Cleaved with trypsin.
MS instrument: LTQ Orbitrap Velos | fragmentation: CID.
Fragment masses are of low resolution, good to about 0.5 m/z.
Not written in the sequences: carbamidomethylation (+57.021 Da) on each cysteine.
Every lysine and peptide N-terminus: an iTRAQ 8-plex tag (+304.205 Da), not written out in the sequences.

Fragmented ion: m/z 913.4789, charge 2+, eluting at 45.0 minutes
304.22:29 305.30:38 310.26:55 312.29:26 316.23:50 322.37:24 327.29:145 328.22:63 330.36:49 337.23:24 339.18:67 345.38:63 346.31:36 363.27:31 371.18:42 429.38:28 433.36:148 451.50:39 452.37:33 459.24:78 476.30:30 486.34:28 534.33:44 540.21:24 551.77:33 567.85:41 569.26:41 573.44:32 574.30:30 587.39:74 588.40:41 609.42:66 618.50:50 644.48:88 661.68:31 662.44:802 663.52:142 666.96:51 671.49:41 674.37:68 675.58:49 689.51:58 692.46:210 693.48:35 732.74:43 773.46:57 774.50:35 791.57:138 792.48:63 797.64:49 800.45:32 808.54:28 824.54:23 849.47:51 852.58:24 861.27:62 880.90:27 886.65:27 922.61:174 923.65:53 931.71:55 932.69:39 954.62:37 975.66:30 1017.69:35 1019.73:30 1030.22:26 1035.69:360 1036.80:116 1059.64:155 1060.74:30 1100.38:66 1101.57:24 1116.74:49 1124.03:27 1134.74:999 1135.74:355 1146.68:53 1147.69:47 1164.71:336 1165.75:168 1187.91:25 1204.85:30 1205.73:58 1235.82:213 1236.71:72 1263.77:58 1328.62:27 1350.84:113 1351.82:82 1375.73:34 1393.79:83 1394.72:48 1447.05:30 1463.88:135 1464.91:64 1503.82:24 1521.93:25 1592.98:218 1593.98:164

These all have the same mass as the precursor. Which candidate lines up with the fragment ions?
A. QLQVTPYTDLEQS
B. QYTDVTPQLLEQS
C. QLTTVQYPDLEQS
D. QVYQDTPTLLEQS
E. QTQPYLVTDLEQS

Choice E, QTQPYLVTDLEQS. b and y ions that find a matching peak: 12 for A, 7 for B, 9 for C, 7 for D and 16 for E.

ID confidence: 99%
Explained peaks: [(1134.74, "b7"), (662.44, "b3"), (1035.69, "b6"), (1135.74, "b7 13C"), (1164.71, "y10"), (1592.98, "b11"), (1235.82, "b8"), (692.46, "y6"), (922.61, "b5"), (1165.75, "y10 13C"), (1593.98, "b11 13C"), (433.36, "b1"), (663.52, "b3 13C"), (791.57, "y7"), (1463.88, "b10"), (1036.80, "b6 13C"), (1350.84, "b9"), (644.48, "b3-H2O"), (1393.79, "y12"), (1351.82, "b9 13C"), (1236.71, "b8 13C"), (674.37, "y6-H2O"), (1464.91, "b10 13C"), (792.48, "y7 13C"), (773.46, "y7-H2O"), (1146.68, "y10-H2O"), (923.65, "b5 13C"), (1116.74, "b7-H2O"), (1394.72, "y12 13C"), (693.48, "y6 13C"), (1017.69, "b6-H2O"), (1375.73, "y12-H2O"), (573.44, "y5-H2O"), (363.27, "y3"), (476.30, "y4"), (886.65, "y8-H2O")]